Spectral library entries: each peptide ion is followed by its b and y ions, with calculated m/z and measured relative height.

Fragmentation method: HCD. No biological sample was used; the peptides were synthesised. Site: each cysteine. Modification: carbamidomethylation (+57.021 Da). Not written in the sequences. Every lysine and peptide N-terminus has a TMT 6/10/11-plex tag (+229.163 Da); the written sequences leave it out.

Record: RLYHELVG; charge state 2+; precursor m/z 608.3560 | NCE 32
175.1077   4 <y2+>
288.1918   1 <y3+>
400.2425   16 <b4++>
464.7637   100 <b5++>
521.3058   98 <b6++>
554.2933   3 <y5+>
570.8400   43 <b7++>
662.4187   4 <b3+>
799.4776   3 <b4+>
928.5202   5 <b5+>
1041.6042   1 <b6+>

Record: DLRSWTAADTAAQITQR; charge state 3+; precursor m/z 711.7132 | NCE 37
175.1190   42 <y1+>
303.1775   7 <y2+>
307.6948   18 <b3++>
345.1971   37 <b1+>
351.2108   6 <b4++>
404.2252   15 <y3+>
444.2505   6 <b5++>
458.2812   6 <b2+>
494.7743   14 <b6++>
517.3093   16 <y4+>
530.2928   14 <b7++>
565.8114   9 <b8++>
623.3249   100 <b9++>
623.8229   55 <y12++>
645.3679   15 <y5+>
673.8488   34 <b10++>
709.3673   40 <b11++>
716.4050   28 <y6+>
744.8859   30 <b12++>
787.4421   22 <y7+>
808.9152   23 <b13++>
838.4291   2 <y15++>
865.4572   3 <b14++>
888.4897   42 <y8+>
894.9712   37 <y16++>
980.0103   3 <b16++>
1003.5167   16 <y9+>
1074.5538   12 <y10+>
1145.5909   8 <y11+>
1246.6385   6 <y12+>

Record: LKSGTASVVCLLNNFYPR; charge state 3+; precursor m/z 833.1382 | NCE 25
175.1190   6 <y1+>
272.1717   45 <y2+>
343.2543   3 <b1+>
350.7597   4 <b2++>
394.2757   2 <b3++>
422.7865   4 <b4++>
435.2350   24 <y3+>
473.3103   13 <b5++>
508.8289   23 <b6++>
552.3448   45 <b7++>
582.3035   7 <y4+>
598.7977   10 <y9++>
601.8791   88 <b8++>
648.3319   4 <y10++>
651.4133   100 <b9++>
696.3464   12 <y5+>
697.8661   2 <y11++>
731.4286   57 <b10++>
787.9706   59 <b11++>
810.3893   41 <y6+>
844.5127   44 <b12++>
901.5341   12 <b13++>
923.4734   29 <y7+>
958.5556   12 <b14++>
1016.6505   2 <b6+>
1032.0898   17 <b15++>
1036.5575   15 <y8+>
1078.0802   2 <y17++>
1103.6825   3 <b7+>
1113.6215   18 <b16++>
1162.1478   2 <b17++>
1196.5881   24 <y9+>
1202.7509   3 <b8+>
1295.6565   16 <y10+>
1301.8193   3 <b9+>
1394.7250   2 <y11+>
1481.7570   2 <y12+>

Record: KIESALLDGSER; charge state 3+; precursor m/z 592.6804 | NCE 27
175.1190   17 <y1+>
294.2177   6 <b1++>
350.7597   8 <b2++>
415.2810   22 <b3++>
448.2150   61 <y4+>
458.7970   10 <b4++>
494.3156   18 <b5++>
550.8576   28 <b6++>
563.2420   7 <y5+>
607.3997   15 <b7++>
664.9131   100 <b8++>
676.3260   8 <y6+>
693.4238   6 <b9++>
736.9399   8 <b10++>
789.4101   5 <y7+>
801.4612   15 <b11++>
860.4472   3 <y8+>
947.4792   9 <y9+>
1076.5219   4 <y10+>
1189.6060   3 <y11+>

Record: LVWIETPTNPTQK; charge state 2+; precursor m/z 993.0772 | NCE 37
343.2543   90 <b1+>
376.2757   35 <y1+>
442.3227   100 <b2+>
504.3343   20 <y2+>
507.7927   1 <y7++>
605.3820   5 <y3+>
628.4020   68 <b3+>
702.4348   82 <y4+>
741.4861   31 <b4+>
816.4777   16 <y5+>
870.5287   46 <b5+>
917.5254   5 <y6+>
971.5764   29 <b6+>
1014.5781   51 <y7+>
1115.6259   15 <y8+>
1169.6768   4 <b8+>
1244.6685   16 <y9+>
1283.7197   7 <b9+>
1357.7524   9 <y10+>
1481.8202   1 <b11+>
1543.8318   8 <y11+>
1642.9001   3 <y12+>

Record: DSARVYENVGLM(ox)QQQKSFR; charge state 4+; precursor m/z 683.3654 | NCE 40
175.1190   61 <y1+>
322.1874   14 <y2+>
330.1873   49 <b4++>
345.1971   36 <b1+>
379.7216   4 <b5++>
383.7423   4 <y4++>
409.2194   16 <y3+>
432.2292   23 <b2+>
433.2343   3 <y8+++>
447.7716   10 <y5++>
461.2532   10 <b6++>
503.2663   27 <b3+>
525.7745   34 <b7++>
575.8301   13 <y7++>
582.7960   73 <b8++>
632.3302   29 <b9++>
659.3674   3 <b4+>
660.8409   100 <b10++>
717.3829   31 <b11++>
734.4006   3 <y10++>
766.4773   3 <y4+>
774.7474   10 <b16+++>
790.9006   3 <b12++>
894.5359   4 <y5+>
905.4776   6 <y13++>
1022.5944   3 <y6+>
1050.5417   3 <b7+>
1164.5847   6 <b8+>
1320.6746   4 <b10+>

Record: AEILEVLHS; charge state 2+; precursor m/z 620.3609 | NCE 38
243.1088   53 <y2+>
301.2073   6 <b1+>
356.1928   12 <y3+>
430.2499   24 <b2+>
543.3340   33 <b3+>
567.8397   3 <b8++>
656.4180   32 <b4+>
785.4606   100 <b5+>
884.5291   79 <b6+>
997.6131   21 <b7+>

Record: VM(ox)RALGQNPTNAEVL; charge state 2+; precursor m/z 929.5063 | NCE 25
231.1703   3 <y2+>
329.2386   4 <b1+>
558.3133   5 <b8++>
606.8397   1 <b9++>
632.3751   1 <b3+>
657.3635   6 <b10++>
703.4122   2 <b4+>
714.3849   18 <b11++>
743.3934   10 <y7+>
749.9035   22 <b12++>
814.4248   100 <b13++>
816.4963   5 <b5+>
857.4363   4 <y8+>
863.9590   96 <b14++>
1001.5764   4 <b7+>
1042.5164   1 <y10+>
1115.6193   10 <b8+>
1313.7197   2 <b10+>
1427.7627   1 <b11+>
1498.7998   1 <b12+>

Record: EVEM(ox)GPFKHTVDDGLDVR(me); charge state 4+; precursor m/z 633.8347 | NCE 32
189.1346   9 <y1+>
288.2030   100 <y2+>
359.2128   1 <b1+>
403.2299   1 <y3+>
458.2812   4 <b2+>
510.6111   17 <b9+++>
544.2936   19 <b10+++>
570.7858   4 <y10++>
573.3355   11 <y5+>
577.3164   12 <b11+++>
581.3193   5 <y13+++>
587.3238   10 <b3+>
600.3265   3 <y14+++>
615.6588   15 <b12+++>
649.3383   2 <y15+++>
654.0010   14 <b13+++>
673.0082   3 <b14+++>
688.3624   10 <y6+>
696.8835   10 <b8++>
710.7029   3 <b15+++>
749.0452   66 <b16+++>
765.4130   7 <b9++>
791.3807   4 <b5+>
803.3893   17 <y7+>
822.9490   3 <y12++>
871.4753   6 <y13++>
902.4578   12 <y8+>
1003.5055   9 <y9+>
1140.5643   2 <y10+>

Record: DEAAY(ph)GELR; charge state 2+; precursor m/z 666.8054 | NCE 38
175.1190   80 <y1+>
288.2030   100 <y2+>
345.1971   46 <b1+>
417.2456   2 <y3+>
474.2397   27 <b2+>
545.2769   19 <b3+>
616.3140   27 <b4+>
717.2968   2 <y5+>
788.3339   4 <y6+>
859.3710   18 <y7+>
916.3651   9 <b6+>
988.4136   8 <y8+>
1045.4077   24 <b7+>
1158.4917   8 <b8+>